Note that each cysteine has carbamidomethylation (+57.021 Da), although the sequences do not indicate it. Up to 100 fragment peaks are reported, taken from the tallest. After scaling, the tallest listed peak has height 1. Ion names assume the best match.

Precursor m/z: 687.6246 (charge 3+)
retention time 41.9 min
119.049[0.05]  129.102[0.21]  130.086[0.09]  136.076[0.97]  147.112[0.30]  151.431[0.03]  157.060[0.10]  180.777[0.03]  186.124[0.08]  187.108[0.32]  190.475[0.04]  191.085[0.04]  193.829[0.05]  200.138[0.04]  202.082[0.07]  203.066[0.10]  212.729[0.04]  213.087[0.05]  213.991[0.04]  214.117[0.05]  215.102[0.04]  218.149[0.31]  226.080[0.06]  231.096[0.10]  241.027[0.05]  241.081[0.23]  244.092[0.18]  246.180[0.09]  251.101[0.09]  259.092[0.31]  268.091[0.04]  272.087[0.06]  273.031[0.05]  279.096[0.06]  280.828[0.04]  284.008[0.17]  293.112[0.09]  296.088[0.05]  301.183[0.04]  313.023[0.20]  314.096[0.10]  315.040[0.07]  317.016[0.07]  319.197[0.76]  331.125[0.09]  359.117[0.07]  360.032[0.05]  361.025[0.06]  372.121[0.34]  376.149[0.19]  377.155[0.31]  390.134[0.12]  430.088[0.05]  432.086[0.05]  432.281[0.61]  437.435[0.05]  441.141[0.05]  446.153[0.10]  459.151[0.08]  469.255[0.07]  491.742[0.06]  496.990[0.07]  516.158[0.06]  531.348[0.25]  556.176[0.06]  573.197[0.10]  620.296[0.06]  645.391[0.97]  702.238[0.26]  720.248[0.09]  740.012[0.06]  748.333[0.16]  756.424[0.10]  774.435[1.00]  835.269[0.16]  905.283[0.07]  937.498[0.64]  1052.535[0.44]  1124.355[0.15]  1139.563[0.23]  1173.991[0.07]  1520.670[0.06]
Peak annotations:
- 147.11: y1
- 218.15: y2
- 319.20: y3
- 432.28: y4
- 531.35: y5
- 645.39: y6
- 774.44: y7
- 937.50: y8
- 469.26: y8++
- 1052.54: y9
- 1139.56: y10
- 259.09: b2
- 390.13: b3
- 720.25: b6
- 835.27: b7
- 1124.36: b10
- 129.10: y1-H2O
- 130.09: y1-NH3
- 200.14: y2-H2O
- 301.18: y3-H2O
- 756.42: y7-H2O
- 241.08: b2-H2O
- 372.12: b3-H2O
- 459.15: b4-H2O
- 573.20: b5-H2O
- 702.24: b6-H2O
- 905.28: b8-NH3
- 231.10: a2
- 186.12: int NV-CO
- 202.08: int SN
- 203.07: int DS
- 214.12: int NV
- 226.08: int NE-H2O
- 244.09: int NE
- 251.10: int DY-CO
- 279.10: int DY
- 293.11: int YE
- 331.13: int SNE
- 359.12: int NED
- 446.15: int SNED
- 136.08: imm(Y)
Potential peptides:
1) EEMSNEDSSDYENVLTAK: high, 99%
Mods: none; Chemical formula: C83H129N21O38S; Calculated mass: 2059.8528 Da; Precursor error: -0.4 ppm; Explained intensity: 75%; Backbone bonds with an ion: 14 of 17; Source protein: Lymphocyte transmembrane adapter 1 (LAX1, Q8IWV1); Residues the ladder does not order: S4-E6

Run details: Source species: Homo sapiens. The peptides come from proteins digested with trypsin. Dissociation method: HCD.